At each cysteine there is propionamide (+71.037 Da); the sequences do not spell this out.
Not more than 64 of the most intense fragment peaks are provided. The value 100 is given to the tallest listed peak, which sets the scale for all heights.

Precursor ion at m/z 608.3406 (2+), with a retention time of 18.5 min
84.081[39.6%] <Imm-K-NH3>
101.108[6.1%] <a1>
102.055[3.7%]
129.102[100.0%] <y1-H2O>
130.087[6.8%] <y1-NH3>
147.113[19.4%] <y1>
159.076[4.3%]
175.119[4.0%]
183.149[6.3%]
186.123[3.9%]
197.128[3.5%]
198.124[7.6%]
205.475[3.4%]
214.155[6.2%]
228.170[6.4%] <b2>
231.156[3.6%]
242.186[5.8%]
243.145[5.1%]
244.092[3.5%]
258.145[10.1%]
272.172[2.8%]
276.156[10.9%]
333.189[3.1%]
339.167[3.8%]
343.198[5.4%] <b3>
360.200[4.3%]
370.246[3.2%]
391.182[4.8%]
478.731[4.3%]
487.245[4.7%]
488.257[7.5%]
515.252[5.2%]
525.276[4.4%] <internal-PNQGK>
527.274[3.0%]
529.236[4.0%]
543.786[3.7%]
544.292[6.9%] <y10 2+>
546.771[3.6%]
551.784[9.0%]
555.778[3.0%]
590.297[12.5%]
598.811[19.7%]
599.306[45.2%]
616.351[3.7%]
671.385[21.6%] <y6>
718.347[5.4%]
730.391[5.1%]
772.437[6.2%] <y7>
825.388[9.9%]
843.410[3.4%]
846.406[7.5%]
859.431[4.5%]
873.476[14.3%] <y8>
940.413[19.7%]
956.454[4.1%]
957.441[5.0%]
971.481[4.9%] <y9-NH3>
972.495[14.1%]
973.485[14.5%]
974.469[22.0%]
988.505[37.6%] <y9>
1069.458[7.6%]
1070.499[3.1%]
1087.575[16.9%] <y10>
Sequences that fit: {"KVDTTPNQGKK": "secure"}
Precursor error: +3.9 ppm | Cleavages seen: 6 of 10 | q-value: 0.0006 | Measured neutral mass: 1214.667 Da | Residues the ladder does not order: P6-K10

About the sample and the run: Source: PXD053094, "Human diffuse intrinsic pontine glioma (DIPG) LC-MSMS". The biological source of the sample is Homo sapiens. Experimental condition: material: anti-Flag immunoprecipitate from whole-cell lysate; extract: Flag affinity pull-down, SDS-PAGE gel bands. The digesting enzyme was trypsin. The mass spectrometer used was Q Exactive HF, with HCD as the fragmentation method.